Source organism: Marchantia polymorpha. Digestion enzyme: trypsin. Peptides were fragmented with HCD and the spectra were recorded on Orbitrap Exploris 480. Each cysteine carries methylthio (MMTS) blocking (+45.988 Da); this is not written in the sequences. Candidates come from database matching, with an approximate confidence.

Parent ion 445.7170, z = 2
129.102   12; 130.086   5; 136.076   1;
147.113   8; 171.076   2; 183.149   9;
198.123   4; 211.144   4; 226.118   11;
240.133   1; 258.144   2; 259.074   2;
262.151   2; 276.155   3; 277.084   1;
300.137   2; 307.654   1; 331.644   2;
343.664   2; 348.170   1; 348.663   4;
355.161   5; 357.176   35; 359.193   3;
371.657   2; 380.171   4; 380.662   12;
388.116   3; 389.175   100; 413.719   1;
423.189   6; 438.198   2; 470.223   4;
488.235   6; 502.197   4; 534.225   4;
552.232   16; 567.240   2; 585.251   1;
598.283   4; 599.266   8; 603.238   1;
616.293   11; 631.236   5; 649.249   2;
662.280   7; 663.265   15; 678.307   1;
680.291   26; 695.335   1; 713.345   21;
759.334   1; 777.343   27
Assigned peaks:
147.113 y1 +K
276.155 y2 +E
423.189 y3 +M(+15.99)
552.232 y4 +E
680.291 y5 +Q
777.343 y6 +P
389.175 y6++
211.144 b2 +LP
129.102 y1-H2O
130.086 y1-NH3
258.144 y2-H2O
359.193 y3-CH4SO
488.235 y4-CH4SO
534.225 y4-H2O
616.293 y5-CH4SO
662.280 y5-H2O
663.265 y5-NH3
331.644 y5-H2O++
713.345 y6-CH4SO
759.334 y6-H2O
357.176 y6-CH4SO++
380.171 y6-H2O++
380.662 y6-NH3++
183.149 a2
413.719 precursor-CH4SO++
198.123 PQ-CO internal
226.118 PQ internal
259.074 EM(+15.99)-H2O internal
277.084 EM(+15.99) internal
355.161 PQE internal
502.197 PQEM(+15.99) internal
631.236 PQEM(+15.99)E internal
Peptide matches:
* LPQEM(+15.99)EK (99%)
Modified residues: oxidation on M5
Elemental formula: C37H63N9O14S
Calculated mass: 889.4215 Da
Error: -2.3 ppm
Cleavages seen: 6 of 6
Neutral mass: 889.419 Da
Order not fixed by the main ion series: none